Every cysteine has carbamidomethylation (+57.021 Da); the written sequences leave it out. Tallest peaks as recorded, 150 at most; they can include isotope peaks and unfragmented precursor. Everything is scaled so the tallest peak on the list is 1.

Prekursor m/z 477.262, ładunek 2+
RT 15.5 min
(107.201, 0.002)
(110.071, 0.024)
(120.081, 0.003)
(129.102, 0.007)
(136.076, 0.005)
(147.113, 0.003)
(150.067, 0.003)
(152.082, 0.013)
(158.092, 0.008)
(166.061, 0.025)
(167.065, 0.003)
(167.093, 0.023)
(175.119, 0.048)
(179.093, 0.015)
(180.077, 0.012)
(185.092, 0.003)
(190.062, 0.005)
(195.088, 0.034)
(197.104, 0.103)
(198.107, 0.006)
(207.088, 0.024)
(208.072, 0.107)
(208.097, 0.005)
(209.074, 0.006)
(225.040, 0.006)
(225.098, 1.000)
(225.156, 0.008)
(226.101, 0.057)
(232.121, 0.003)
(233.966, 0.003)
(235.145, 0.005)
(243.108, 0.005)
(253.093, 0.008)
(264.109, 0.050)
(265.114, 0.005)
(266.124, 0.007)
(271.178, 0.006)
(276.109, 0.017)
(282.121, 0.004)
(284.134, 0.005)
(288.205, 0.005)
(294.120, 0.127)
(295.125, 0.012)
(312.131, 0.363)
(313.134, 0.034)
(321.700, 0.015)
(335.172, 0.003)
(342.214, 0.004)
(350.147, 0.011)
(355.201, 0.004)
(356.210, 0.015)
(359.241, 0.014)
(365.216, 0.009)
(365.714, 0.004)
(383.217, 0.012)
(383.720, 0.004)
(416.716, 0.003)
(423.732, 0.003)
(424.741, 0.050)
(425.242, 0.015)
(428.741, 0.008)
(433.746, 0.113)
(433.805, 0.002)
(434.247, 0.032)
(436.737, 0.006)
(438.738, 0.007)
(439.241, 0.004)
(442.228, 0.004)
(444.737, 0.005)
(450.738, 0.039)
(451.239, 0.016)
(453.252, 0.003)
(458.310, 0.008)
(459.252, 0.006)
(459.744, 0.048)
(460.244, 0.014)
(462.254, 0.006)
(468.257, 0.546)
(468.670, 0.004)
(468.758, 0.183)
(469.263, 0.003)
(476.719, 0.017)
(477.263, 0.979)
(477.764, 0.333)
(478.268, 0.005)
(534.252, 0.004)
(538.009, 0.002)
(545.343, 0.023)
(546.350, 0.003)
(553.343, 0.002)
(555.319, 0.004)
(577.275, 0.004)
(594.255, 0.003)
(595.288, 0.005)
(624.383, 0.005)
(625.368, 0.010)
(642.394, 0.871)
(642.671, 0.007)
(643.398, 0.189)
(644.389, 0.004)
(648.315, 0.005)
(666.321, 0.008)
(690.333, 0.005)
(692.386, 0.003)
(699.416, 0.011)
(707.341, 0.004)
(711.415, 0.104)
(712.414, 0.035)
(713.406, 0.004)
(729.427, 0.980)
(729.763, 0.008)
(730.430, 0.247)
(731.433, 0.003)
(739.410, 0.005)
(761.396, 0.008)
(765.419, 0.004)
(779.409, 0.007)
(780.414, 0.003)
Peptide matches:
#1 SHSPSVALR (0.99)
Mods: none | Molecular formula: C40H68N14O13 | Intensity explained: 91% | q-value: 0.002 | From protein: Prospero homeobox protein 1 (Prox1, P48437) | Protein positions: 177-185 | Taxon: Mus musculus | Observed mass: 952.509 Da | Peptide ends: one end was not made by the enzyme | Residues the ladder does not order: none
Interpreted peaks:
immonium H: 110.071
y1-NH3: 158.092
y1: 175.119
int(SP): 185.092
a2: 197.104
a2 M+1: 198.107
b2-H2O: 207.088
b2: 225.098
b2 M+1: 226.101
y2-NH3: 271.178
a3: 284.134
y2: 288.205
b3-H2O: 294.120
b3-H2O M+1: 295.125
b3: 312.131
b3 M+1: 313.134
y6++: 321.700
y3-NH3: 342.214
y7-H2O++: 356.210
y3: 359.241
y7++: 365.216
y7++ M+1: 365.714
y8-H2O++: 424.741
y8-H2O++ M+1: 425.242
y8++: 433.746
y8++ M+1: 434.247
y4: 458.310
p-H2O++: 468.257
p-H2O++ M+1: 468.758
p-H2O++ M+2: 469.263
p++: 477.263
p++ M+1: 477.764
p++ M+2: 478.268
y5: 545.343
y5 M+1: 546.350
b6-H2O: 577.275
b6: 595.288
y6-H2O: 624.383
y6-NH3: 625.368
y6: 642.394
y6 M+1: 643.398
b7-H2O: 648.315
b7: 666.321
y7-H2O: 711.415
y7-H2O M+1: 712.414
y7: 729.427
y7 M+1: 730.430
y7 M+2: 731.433
b8-H2O: 761.396
b8: 779.409
b8 M+1: 780.414

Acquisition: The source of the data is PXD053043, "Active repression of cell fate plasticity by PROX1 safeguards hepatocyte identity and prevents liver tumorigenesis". The specimen is from Mus musculus. Sample details: strain: C57BL/6N; extract: nuclear lysate immunoprecipitation. The proteins had been digested by trypsin. MS instrument: Orbitrap Exploris 480 | fragmentation: HCD.